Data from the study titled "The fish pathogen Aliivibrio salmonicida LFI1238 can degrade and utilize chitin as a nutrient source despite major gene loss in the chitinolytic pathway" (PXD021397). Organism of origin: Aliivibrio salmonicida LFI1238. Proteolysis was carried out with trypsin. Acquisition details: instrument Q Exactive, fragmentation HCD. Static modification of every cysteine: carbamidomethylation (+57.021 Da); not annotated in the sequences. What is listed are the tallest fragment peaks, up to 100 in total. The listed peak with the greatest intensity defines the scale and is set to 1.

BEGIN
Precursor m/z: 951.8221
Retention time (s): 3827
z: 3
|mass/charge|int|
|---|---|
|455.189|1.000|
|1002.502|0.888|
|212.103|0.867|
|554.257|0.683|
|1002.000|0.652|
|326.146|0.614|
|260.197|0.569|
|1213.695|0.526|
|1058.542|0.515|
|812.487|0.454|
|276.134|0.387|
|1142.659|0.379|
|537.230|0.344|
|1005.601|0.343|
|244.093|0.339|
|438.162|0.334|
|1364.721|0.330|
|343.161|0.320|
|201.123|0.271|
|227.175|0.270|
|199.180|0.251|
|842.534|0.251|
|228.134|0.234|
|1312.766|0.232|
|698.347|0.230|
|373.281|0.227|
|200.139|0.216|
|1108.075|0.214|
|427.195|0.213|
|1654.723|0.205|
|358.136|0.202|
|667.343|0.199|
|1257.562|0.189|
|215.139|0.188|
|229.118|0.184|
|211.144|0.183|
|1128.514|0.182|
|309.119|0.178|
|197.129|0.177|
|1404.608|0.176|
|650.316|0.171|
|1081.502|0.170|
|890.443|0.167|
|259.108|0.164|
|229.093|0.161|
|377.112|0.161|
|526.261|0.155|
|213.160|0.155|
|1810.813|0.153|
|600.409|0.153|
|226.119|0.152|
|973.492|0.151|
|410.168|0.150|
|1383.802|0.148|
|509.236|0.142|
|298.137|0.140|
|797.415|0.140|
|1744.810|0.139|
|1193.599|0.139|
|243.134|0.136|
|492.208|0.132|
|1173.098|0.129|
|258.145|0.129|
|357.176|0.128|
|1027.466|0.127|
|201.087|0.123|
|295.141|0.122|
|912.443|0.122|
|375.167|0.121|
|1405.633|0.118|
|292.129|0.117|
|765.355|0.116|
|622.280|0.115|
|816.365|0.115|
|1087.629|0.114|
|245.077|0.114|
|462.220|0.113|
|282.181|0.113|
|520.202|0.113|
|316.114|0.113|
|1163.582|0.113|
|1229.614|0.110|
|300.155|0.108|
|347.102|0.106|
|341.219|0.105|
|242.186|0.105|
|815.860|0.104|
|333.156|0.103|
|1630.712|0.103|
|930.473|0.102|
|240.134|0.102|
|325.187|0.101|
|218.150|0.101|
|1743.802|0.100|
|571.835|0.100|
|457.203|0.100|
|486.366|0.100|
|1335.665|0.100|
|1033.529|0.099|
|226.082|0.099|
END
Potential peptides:
* ALPNNEVIGSCADEAVAHYLENLLLK (confidence 99%)
Elemental formula: C125H201N33O41S; Calculated monoisotopic mass: 2852.4378 Da; Mass error: +2.3 ppm; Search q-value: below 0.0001; Source protein: Hydrolase (VSAL_I2932, B6EGQ1); Species: Aliivibrio salmonicida; Precursor neutral mass: 2852.444 Da
Annotation:
m/z 455.189: internal PNNE
m/z 1002.502: y18 2+ iso1
m/z 554.257: internal PNNEV
m/z 1002.000: y18 2+
m/z 326.146: internal PNN
m/z 260.197: y2
m/z 1213.695: y10
m/z 1058.542: y19 2+
m/z 1142.659: y9
m/z 1005.601: y8
m/z 343.161: internal NEV
m/z 842.534: y7
m/z 1312.766: y11
m/z 373.281: y3
m/z 1108.075: y20 2+
m/z 358.136: internal NNE
m/z 667.343: internal PNNEVI
m/z 890.443: y24 3+
m/z 600.409: y5
m/z 973.492: y17 2+
m/z 1383.802: y12
m/z 258.145: internal IGS
m/z 357.176: internal LEN
m/z 622.280: b6-NH3
m/z 282.181: b3
m/z 316.114: internal ADE
m/z 1163.582: y21-H2O 2+
m/z 1229.614: y22 2+
m/z 300.155: internal EAV
m/z 347.102: internal CAD
m/z 341.219: internal NLL
m/z 242.186: y2-H2O
m/z 240.134: internal IGS-H2O
m/z 325.187: internal LPN
m/z 571.835: y9 2+
m/z 457.203: internal NNEV
m/z 486.366: y4